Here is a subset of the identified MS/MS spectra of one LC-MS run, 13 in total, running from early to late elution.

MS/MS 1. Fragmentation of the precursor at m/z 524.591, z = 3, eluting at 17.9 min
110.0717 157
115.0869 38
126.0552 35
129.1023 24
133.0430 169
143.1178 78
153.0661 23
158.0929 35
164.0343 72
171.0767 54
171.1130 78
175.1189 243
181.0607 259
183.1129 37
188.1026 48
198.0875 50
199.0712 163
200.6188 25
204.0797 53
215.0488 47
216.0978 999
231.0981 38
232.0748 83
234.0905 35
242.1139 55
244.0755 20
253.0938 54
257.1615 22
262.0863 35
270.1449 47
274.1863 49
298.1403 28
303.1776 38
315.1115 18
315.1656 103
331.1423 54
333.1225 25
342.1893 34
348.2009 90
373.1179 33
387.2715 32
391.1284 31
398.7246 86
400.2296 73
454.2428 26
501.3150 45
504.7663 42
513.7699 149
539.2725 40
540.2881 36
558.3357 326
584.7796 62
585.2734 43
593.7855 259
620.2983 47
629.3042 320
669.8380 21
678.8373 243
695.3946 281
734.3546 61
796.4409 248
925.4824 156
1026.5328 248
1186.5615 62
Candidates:
1) SQVAC[Carbamidomethyl]TETHGNLVR - 0.99
Fragment assignments: 175.1189 = y1, 274.1863 = y2, 387.2715 = y3, 501.3150 = y4, 558.3357 = y5, 695.3946 = y6, 348.2009 = y6^2, 796.4409 = y7, 398.7246 = y7^2, 925.4824 = y8, 1026.5328 = y9, 513.7699 = y9^2, 1186.5615 = y10, 593.7855 = y10^2, 629.3042 = y11^2, 678.8373 = y12^2, 216.0978 = b2, 315.1656 = b3, 158.0929 = y1-17, 257.1615 = y2-17, 454.2428 = y8-18^2, 504.7663 = y9-18^2, 584.7796 = y10-18^2, 585.2734 = y10-17^2, 620.2983 = y11-18^2, 669.8380 = y12-18^2, 734.3546 = y13-17^2, 198.0875 = b2-18, 199.0712 = b2-17, 298.1403 = b3-17, 188.1026 = a2, 143.1178 = internal-VA-28, 171.1130 = internal-VA, 204.0797 = internal-AC[Carbamidomethyl]-28, 231.0981 = internal-TE, 232.0748 = internal-AC[Carbamidomethyl], 234.0905 = internal-C[Carbamidomethyl]T-28, 244.0755 = internal-C[Carbamidomethyl]T-18, 262.0863 = internal-C[Carbamidomethyl]T, 315.1115 = internal-AC[Carbamidomethyl]T-18, 331.1423 = internal-VAC[Carbamidomethyl], 333.1225 = internal-AC[Carbamidomethyl]T, 373.1179 = internal-C[Carbamidomethyl]TE-18, 391.1284 = internal-C[Carbamidomethyl]TE, 110.0717 = imm(H), 133.0430 = imm(C(cam))

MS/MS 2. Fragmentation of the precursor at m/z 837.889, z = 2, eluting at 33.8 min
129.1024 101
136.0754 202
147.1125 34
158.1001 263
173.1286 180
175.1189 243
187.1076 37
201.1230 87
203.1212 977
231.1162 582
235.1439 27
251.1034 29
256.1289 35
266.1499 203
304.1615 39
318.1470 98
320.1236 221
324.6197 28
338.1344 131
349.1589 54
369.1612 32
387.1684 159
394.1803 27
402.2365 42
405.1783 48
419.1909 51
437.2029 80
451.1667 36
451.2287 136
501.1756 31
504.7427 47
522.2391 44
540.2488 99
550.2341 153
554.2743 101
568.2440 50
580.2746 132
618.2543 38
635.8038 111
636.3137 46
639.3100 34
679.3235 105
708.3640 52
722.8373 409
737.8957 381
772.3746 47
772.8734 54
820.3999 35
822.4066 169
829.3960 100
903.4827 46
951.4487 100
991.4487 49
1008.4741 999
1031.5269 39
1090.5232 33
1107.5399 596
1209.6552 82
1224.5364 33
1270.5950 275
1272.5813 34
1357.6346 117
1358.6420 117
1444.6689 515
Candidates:
1) MVSSYVGENKEFER - 0.90
Fragment assignments: 175.1189 = y1, 304.1615 = y2, 451.2287 = y3, 580.2746 = y4, 708.3640 = y5, 822.4066 = y6, 951.4487 = y7, 1008.4741 = y8, 504.7427 = y8^2, 1107.5399 = y9, 554.2743 = y9^2, 1270.5950 = y10, 635.8038 = y10^2, 1357.6346 = y11, 679.3235 = y11^2, 1444.6689 = y12, 722.8373 = y12^2, 772.3746 = y13^2, 231.1162 = b2, 318.1470 = b3, 405.1783 = b4, 568.2440 = b5, 1224.5364 = b11, 991.4487 = y8-17, 1090.5232 = y9-17, 387.1684 = b4-18, 550.2341 = b5-18, 203.1212 = a2, 540.2488 = a5, 187.1076 = internal-VS, 251.1034 = internal-SY, 320.1236 = internal-SSY-18, 338.1344 = internal-SSY, 437.2029 = internal-VSSY, 136.0754 = imm(Y), 772.8734 = y13^2 M+1, 1358.6420 = y11 M+1

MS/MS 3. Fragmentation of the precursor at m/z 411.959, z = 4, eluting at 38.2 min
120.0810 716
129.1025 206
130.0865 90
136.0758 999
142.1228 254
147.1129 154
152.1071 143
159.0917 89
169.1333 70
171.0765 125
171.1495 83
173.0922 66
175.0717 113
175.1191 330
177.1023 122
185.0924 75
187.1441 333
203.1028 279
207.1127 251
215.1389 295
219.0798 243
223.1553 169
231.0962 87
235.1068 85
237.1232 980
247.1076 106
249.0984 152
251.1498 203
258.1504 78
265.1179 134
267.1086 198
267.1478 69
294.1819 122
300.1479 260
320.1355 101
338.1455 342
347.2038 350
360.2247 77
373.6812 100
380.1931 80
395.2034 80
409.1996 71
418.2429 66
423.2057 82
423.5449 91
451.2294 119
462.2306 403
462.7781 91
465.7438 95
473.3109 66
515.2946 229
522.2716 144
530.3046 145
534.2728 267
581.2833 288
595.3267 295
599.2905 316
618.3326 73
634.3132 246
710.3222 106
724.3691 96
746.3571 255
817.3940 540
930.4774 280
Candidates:
1) LTYAEHLAFHDTAR - 0.99
Fragment assignments: 175.1191 = y1, 347.2038 = y3, 462.2306 = y4, 599.2905 = y5, 300.1479 = y5^2, 746.3571 = y6, 373.6812 = y6^2, 817.3940 = y7, 409.1996 = y7^2, 930.4774 = y8, 465.7438 = y8^2, 534.2728 = y9^2, 634.3132 = y11^2, 423.2057 = y11^3, 215.1389 = b2, 395.2034 = b10^3, 581.2833 = y5-18, 187.1441 = a2, 173.0922 = internal-TA, 207.1127 = internal-YA-28, 223.1553 = internal-HL-28, 235.1068 = internal-YA, 237.1232 = internal-TY-28, 247.1076 = internal-TY-18, 249.0984 = internal-EH-18, 251.1498 = internal-HL, 265.1179 = internal-TY, 267.1086 = internal-EH, 320.1355 = internal-AEH-18, 338.1455 = internal-AEH, 380.1931 = internal-EHL, 451.2294 = internal-AEHL, 120.0810 = imm(F), 136.0758 = imm(Y)

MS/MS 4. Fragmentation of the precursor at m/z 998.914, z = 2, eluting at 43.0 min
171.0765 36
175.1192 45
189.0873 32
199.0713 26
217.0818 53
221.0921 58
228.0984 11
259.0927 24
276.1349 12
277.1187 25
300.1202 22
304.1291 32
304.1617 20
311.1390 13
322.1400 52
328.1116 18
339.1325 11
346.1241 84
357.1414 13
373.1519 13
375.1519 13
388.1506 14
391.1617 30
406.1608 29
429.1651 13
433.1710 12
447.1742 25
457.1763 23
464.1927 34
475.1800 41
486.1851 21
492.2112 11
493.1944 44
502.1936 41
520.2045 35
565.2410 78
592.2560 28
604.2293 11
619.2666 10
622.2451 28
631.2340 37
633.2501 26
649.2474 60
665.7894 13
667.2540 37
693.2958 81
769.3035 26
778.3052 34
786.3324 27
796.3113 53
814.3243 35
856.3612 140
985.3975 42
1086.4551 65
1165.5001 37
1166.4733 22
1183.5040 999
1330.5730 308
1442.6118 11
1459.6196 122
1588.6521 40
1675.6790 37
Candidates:
1) YGTSEEFPTEYQTC[Carbamidomethyl]ER - 0.99
Fragment assignments: 175.1192 = y1, 304.1617 = y2, 464.1927 = y3, 565.2410 = y4, 693.2958 = y5, 856.3612 = y6, 985.3975 = y7, 1086.4551 = y8, 1183.5040 = y9, 592.2560 = y9^2, 1330.5730 = y10, 665.7894 = y10^2, 1459.6196 = y11, 1588.6521 = y12, 1675.6790 = y13, 221.0921 = b2, 322.1400 = b3, 667.2540 = b6, 814.3243 = b7, 1165.5001 = y9-18, 1166.4733 = y9-17, 304.1291 = b3-18, 391.1617 = b4-18, 520.2045 = b5-18, 649.2474 = b6-18, 796.3113 = b7-18, 786.3324 = a7, 171.0765 = internal-TS-18, 189.0873 = internal-TS, 199.0713 = internal-SE-18, 217.0818 = internal-SE, 259.0927 = internal-EE, 277.1187 = internal-EF, 328.1116 = internal-SEE-18, 346.1241 = internal-SEE, 375.1519 = internal-GTSE, 388.1506 = internal-EEF-18, 406.1608 = internal-EEF, 447.1742 = internal-TSEE, 493.1944 = internal-SEEF

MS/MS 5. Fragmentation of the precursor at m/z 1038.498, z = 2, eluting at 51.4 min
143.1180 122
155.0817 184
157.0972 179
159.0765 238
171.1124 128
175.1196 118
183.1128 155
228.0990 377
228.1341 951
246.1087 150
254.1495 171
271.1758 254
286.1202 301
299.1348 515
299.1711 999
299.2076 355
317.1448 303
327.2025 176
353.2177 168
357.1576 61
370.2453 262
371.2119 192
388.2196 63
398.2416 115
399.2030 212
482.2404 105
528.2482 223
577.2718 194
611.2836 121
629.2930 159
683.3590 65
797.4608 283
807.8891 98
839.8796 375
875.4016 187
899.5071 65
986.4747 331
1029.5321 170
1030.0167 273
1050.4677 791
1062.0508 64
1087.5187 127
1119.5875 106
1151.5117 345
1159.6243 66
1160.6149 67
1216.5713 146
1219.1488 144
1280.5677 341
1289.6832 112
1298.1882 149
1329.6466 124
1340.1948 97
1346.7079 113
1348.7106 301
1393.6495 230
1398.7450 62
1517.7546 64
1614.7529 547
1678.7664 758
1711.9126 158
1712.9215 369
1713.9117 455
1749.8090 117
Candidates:
1) VGAVAPGMIETPM[Oxidation]TQGMNQK - 0.85
Fragment assignments: 577.2718 = y5, 1050.4677 = y9, 1151.5117 = y10, 1280.5677 = y11, 1393.6495 = y12, 1678.7664 = y15, 839.8796 = y15^2, 1749.8090 = y16, 875.4016 = y16^2, 157.0972 = b2, 228.1341 = b3, 327.2025 = b4, 398.2416 = b5, 683.3590 = b8, 986.4747 = y9-64, 1087.5187 = y10-64, 1329.6466 = y12-64, 1614.7529 = y15-64, 807.8891 = y15-64^2, 299.2076 = a4, 370.2453 = a5, 286.1202 = internal-PGM, 299.1711 = internal-GAVA, 357.1576 = internal-APGM, 399.2030 = internal-PGMI, 528.2482 = internal-PGMIE, 629.2930 = internal-PGMIET

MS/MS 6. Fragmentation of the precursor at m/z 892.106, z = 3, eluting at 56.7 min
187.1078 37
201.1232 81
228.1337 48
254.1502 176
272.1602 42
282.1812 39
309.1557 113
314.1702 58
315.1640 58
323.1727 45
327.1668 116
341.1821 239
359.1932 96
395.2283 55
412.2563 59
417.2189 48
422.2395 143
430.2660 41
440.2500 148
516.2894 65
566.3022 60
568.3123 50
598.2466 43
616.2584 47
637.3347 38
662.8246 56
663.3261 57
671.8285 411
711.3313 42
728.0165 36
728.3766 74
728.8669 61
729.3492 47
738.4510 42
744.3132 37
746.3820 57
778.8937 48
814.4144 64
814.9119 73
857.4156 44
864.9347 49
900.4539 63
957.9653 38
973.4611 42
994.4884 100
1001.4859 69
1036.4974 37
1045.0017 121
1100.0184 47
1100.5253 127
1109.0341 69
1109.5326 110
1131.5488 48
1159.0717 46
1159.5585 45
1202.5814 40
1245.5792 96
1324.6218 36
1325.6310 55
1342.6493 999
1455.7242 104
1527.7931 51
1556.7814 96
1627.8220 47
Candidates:
1) GTLSVQSSDATATLPGGHTFTEVNAGR - 0.99
Fragment assignments: 417.2189 = y4, 516.2894 = y5, 323.1727 = y6^2, 746.3820 = y7, 994.4884 = y9, 1131.5488 = y10, 1245.5792 = y12, 1342.6493 = y13, 671.8285 = y13^2, 1455.7242 = y14, 728.3766 = y14^2, 1556.7814 = y15, 778.8937 = y15^2, 1627.8220 = y16, 814.4144 = y16^2, 864.9347 = y17^2, 900.4539 = y18^2, 957.9653 = y19^2, 1001.4859 = y20^2, 1045.0017 = y21^2, 1109.0341 = y22^2, 272.1602 = b3, 359.1932 = b4, 729.3492 = y7-17, 1324.6218 = y13-18, 1325.6310 = y13-17, 662.8246 = y13-18^2, 1036.4974 = y21-17^2, 1100.0184 = y22-18^2, 254.1502 = b3-18, 341.1821 = b4-18, 440.2500 = b5-18, 568.3123 = b6-18, 1100.5253 = b12-18, 187.1078 = internal-SV, 201.1232 = internal-LS, 228.1337 = internal-VQ, 315.1640 = internal-SVQ, 663.3261 = y13-18^2 M+1, 814.9119 = y16^2 M+1, 1109.5326 = y22^2 M+1

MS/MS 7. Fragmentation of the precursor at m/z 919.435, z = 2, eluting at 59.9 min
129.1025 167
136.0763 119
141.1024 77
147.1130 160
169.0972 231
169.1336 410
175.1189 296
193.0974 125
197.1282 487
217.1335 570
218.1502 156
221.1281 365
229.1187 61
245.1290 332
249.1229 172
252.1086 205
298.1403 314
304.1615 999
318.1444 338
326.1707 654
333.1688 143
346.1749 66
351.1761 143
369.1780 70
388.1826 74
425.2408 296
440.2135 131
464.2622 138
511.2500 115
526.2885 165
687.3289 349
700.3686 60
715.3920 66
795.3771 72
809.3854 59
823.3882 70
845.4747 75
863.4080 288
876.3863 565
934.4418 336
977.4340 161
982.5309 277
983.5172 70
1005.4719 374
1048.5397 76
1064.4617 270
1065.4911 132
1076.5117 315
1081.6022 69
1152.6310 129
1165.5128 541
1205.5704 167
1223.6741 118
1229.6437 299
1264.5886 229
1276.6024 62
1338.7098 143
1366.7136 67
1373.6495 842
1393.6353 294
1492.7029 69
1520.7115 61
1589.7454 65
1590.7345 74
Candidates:
1) GYPFPAEAAAGTC[Carbamidomethyl]EGALR - 0.99
Fragment assignments: 175.1189 = y1, 863.4080 = y8, 934.4418 = y9, 1005.4719 = y10, 1076.5117 = y11, 1205.5704 = y12, 1276.6024 = y13, 1373.6495 = y14, 687.3289 = y14^2, 1520.7115 = y15, 809.3854 = y16^2, 318.1444 = b3, 193.0974 = a2, 298.1403 = internal-PAE, 369.1780 = internal-PAEA, 440.2135 = internal-PAEAA, 511.2500 = internal-PAEAAA, 136.0763 = imm(Y)
Apparently also in the isolation window: TSAQLDAAVHAAGVTLDAK, 2+, precursor 919.98. Ions: 147.1130 = y1, 218.1502 = y2, 388.1826 = b4, 845.4747 = y9, 982.5309 = y10, 1081.6022 = y11, 1152.6310 = y12, 1223.6741 = y13, 1338.7098 = y14

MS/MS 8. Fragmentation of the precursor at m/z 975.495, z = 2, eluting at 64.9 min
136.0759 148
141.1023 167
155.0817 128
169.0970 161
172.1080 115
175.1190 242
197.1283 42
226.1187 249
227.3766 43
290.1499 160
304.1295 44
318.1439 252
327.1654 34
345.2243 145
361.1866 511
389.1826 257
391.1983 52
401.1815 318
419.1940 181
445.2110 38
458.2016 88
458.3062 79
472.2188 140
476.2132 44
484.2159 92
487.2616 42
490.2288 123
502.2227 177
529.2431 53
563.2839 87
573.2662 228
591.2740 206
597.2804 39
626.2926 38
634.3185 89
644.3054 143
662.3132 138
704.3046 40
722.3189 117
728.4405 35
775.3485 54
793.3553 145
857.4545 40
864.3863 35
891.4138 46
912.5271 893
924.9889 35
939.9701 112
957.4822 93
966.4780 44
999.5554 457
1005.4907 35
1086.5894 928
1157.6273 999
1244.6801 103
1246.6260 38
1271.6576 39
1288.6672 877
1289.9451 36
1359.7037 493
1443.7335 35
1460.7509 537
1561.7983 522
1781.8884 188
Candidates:
1) APGYTTAMASSPSGNVLGLR - 0.99
Fragment assignments: 175.1190 = y1, 345.2243 = y3, 458.3062 = y4, 728.4405 = y7, 912.5271 = y9, 999.5554 = y10, 1086.5894 = y11, 1157.6273 = y12, 1288.6672 = y13, 1359.7037 = y14, 1460.7509 = y15, 1561.7983 = y16, 1781.8884 = y18, 939.9701 = y19^2, 169.0970 = b2, 226.1187 = b3, 389.1826 = b4, 490.2288 = b5, 591.2740 = b6, 662.3132 = b7, 793.3553 = b8, 864.3863 = b9, 1443.7335 = y15-17, 472.2188 = b5-18, 573.2662 = b6-18, 644.3054 = b7-18, 775.3485 = b8-18, 141.1023 = a2, 361.1866 = a4, 563.2839 = a6, 634.3185 = a7, 966.4780 = precursor-18^2, 155.0817 = internal-PG, 304.1295 = internal-TAM, 318.1439 = internal-PGY, 419.1940 = internal-PGYT, 136.0759 = imm(Y)

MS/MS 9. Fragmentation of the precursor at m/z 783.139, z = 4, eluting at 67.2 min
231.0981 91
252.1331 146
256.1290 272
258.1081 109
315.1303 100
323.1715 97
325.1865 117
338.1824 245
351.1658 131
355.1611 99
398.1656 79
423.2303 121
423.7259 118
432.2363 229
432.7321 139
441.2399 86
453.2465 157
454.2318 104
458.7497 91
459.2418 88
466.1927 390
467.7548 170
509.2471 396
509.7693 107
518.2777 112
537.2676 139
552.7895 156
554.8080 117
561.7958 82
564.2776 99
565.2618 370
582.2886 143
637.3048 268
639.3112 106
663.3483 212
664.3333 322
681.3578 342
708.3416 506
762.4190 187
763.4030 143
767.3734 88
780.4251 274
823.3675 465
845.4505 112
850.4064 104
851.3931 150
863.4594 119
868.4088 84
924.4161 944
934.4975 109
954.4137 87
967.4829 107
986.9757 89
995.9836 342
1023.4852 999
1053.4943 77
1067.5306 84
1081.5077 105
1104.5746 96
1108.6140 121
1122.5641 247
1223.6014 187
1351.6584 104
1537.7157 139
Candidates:
1) QPAADVVVTATSPNLQGEQTVVTDAQGNYR - 0.90
Fragment assignments: 338.1824 = y2, 509.2471 = y4, 637.3048 = y5, 708.3416 = y6, 823.3675 = y7, 924.4161 = y8, 1023.4852 = y9, 1122.5641 = y10, 1223.6014 = y11, 1537.7157 = y14, 582.2886 = b6, 681.3578 = b7, 780.4251 = b8, 986.9757 = y18-17^2, 351.1658 = b4-17, 466.1927 = b5-17, 564.2776 = b6-18, 565.2618 = b6-17, 663.3483 = b7-18, 664.3333 = b7-17, 762.4190 = b8-18, 763.4030 = b8-17, 863.4594 = b9-18, 934.4975 = b10-18, 258.1081 = internal-EQ, 315.1303 = internal-QGE, 325.1865 = internal-PNL, 355.1611 = internal-PAAD, 453.2465 = internal-PNLQ, 454.2318 = internal-PAADV, 639.3112 = internal-PNLQGE

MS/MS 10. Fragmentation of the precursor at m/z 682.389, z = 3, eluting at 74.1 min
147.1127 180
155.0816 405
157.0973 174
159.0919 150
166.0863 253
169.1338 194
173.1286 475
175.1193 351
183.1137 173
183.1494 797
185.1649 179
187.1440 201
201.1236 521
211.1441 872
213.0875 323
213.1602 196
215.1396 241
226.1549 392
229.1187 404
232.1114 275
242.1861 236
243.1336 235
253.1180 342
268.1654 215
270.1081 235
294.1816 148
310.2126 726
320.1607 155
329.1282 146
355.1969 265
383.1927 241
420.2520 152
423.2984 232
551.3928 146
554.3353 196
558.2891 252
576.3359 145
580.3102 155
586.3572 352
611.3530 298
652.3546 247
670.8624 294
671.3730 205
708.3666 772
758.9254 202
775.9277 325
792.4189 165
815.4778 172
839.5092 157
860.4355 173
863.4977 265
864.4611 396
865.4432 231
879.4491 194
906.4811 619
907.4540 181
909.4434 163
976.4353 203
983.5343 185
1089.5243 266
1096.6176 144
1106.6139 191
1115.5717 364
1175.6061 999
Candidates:
1) VGYPLVLKPDVGVGAANTFK - 0.90
Fragment assignments: 147.1127 = y1, 294.1816 = y2, 580.3102 = y5, 708.3666 = y7, 864.4611 = y9, 1175.6061 = y12, 652.3546 = y13^2, 863.4977 = y17^2, 157.0973 = b2, 320.1607 = b3, 611.3530 = b6-18, 310.2126 = internal-PLV, 423.2984 = internal-PLVL, 551.3928 = internal-PLVLK

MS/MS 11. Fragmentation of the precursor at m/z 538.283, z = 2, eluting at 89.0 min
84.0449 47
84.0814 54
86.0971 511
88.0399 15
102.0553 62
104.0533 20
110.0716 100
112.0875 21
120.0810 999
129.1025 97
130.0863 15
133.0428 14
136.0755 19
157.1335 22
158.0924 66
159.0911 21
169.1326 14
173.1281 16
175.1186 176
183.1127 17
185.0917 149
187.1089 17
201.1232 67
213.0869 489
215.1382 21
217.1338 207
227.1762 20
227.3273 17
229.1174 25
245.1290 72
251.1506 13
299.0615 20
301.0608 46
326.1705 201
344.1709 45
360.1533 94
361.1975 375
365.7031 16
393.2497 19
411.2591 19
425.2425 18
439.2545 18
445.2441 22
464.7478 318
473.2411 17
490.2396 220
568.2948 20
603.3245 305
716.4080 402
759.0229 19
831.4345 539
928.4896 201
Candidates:
1) FPDLLEWR - 0.99
Fragment assignments: 175.1186 = y1, 361.1975 = y2, 490.2396 = y3, 603.3245 = y4, 716.4080 = y5, 831.4345 = y6, 928.4896 = y7, 464.7478 = y7^2, 245.1290 = b2, 360.1533 = b3, 473.2411 = b4, 158.0924 = y1-17, 344.1709 = y2-17, 217.1338 = a2, 445.2441 = a4, 185.0917 = internal-PD-28, 201.1232 = internal-DL-28, 213.0869 = internal-PD, 227.1762 = internal-LL, 229.1174 = internal-DL, 326.1705 = internal-PDL, 439.2545 = internal-PDLL, 568.2948 = internal-PDLLE, 84.0449 = imm(E-18), 86.0971 = imm(L/I), 88.0399 = imm(D), 102.0553 = imm(E), 112.0875 = imm(R-17), 120.0810 = imm(F), 159.0911 = imm(W)

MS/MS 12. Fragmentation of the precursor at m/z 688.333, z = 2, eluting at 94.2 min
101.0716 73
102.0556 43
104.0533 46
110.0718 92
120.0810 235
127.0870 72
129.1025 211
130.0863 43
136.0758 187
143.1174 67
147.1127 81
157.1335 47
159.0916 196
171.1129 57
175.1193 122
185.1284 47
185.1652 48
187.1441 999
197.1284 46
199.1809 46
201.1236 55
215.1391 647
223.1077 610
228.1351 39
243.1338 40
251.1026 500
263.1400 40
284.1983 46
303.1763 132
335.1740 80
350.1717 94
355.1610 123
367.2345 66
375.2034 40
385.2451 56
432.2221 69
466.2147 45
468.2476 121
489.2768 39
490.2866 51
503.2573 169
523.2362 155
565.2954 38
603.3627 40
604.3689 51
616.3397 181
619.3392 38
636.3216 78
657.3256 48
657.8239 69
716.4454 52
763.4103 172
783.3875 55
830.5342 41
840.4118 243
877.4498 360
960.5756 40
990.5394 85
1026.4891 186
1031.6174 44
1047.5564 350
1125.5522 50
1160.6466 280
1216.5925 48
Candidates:
1) SYVWGFIGMGMK - 0.99
Fragment assignments: 147.1127 = y1, 335.1740 = y3, 466.2147 = y4, 523.2362 = y5, 636.3216 = y6, 783.3875 = y7, 840.4118 = y8, 1026.4891 = y9, 1125.5522 = y10, 251.1026 = b2, 350.1717 = b3, 129.1025 = y1-18, 130.0863 = y1-17, 223.1077 = a2, 375.2034 = internal-GFIG, 104.0533 = imm(M), 120.0810 = imm(F), 136.0758 = imm(Y), 159.0916 = imm(W)

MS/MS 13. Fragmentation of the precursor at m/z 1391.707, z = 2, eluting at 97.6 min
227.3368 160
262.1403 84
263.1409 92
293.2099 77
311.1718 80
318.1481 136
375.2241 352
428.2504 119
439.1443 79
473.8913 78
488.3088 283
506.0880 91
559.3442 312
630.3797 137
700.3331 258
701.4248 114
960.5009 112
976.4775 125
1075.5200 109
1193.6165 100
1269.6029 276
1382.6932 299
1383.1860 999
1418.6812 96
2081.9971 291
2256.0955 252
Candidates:
1) QTVVVSSHNLQELEELC[Carbamidomethyl]DAAAILDK - 0.90
Fragment assignments: 262.1403 = y2, 375.2241 = y3, 488.3088 = y4, 559.3442 = y5, 630.3797 = y6, 701.4248 = y7, 976.4775 = y9, 2256.0955 = y20, 428.2504 = b4, 1193.6165 = b11, 2081.9971 = b18, 311.1718 = b3-18, 1382.6932 = precursor-18^2, 1383.1860 = precursor-17^2

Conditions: This one is from Myxococcus xanthus DK 1622. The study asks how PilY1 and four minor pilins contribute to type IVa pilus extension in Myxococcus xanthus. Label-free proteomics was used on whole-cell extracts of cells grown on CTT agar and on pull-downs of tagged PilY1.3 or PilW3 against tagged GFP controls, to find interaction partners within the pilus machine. Sample details: strain: DK1622 derivative. Protein digestion was performed with trypsin. Acquisition was done on Q Exactive.